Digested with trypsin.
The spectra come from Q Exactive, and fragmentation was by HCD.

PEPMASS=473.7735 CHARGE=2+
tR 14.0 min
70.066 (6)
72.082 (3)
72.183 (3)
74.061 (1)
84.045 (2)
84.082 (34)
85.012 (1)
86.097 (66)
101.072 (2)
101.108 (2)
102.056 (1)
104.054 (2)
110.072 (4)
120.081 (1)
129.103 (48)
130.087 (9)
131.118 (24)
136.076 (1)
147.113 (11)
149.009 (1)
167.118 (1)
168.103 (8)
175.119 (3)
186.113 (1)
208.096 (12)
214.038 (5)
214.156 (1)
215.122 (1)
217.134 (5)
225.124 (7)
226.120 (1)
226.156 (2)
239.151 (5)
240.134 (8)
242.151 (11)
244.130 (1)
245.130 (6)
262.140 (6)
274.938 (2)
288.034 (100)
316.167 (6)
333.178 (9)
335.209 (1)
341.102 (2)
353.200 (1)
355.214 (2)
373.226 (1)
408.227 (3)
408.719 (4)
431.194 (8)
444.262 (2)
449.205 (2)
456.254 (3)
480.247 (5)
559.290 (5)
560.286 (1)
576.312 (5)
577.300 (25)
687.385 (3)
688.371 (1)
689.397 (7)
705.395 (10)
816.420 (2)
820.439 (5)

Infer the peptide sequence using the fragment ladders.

Precursor m/z 473.7735, charge 2+, neutral mass 945.532 Da.

The y series goes from the C-terminus, and its starting value is water plus a proton (19.018):
y1 147.113: +128.095 = K
y2 262.140: +115.027 = D
y3 333.178: +71.038 = A
y4 480.247: +147.069 = F
y5 577.300: +97.053 = P
y6 705.395: +128.095 = K
From: last y ion; to: whole peptide (MH+); difference: 241.14 = perhaps L/I + Q (order unknown)

What the steps support is [gap 241.14]KPFADK; they leave the rest open.

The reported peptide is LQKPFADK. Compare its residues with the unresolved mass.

LQ weighs 241.143, for the gap of 241.14.
The whole peptide comes to 945.528 Da, against 945.532 measured.

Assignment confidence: 99%
Matched peaks: 147.113 is y1, 262.140 is y2, 333.178 is y3, 480.247 is y4, 577.300 is y5, 705.395 is y6, 353.200 is y6 2+, 242.151 is b2, 129.103 is y1-H2O, 130.087 is y1-NH3, 244.130 is y2-H2O, 559.290 is y5-H2O, 687.385 is y6-H2O, 688.371 is y6-NH3, 816.420 is y7-NH3, 408.227 is y7-H2O 2+, 408.719 is y7-NH3 2+, 225.124 is b2-NH3, 214.156 is a2, 316.167 is internal PFA, 373.226 is internal KPF, 431.194 is internal PFAD, 444.262 is internal KPFA, 70.066 is imm(P), 84.045 is imm(Q-NH3), 84.082 is imm(K-NH3), 86.097 is imm(L/I), 101.072 is imm(Q), 101.108 is imm(K), 120.081 is imm(F)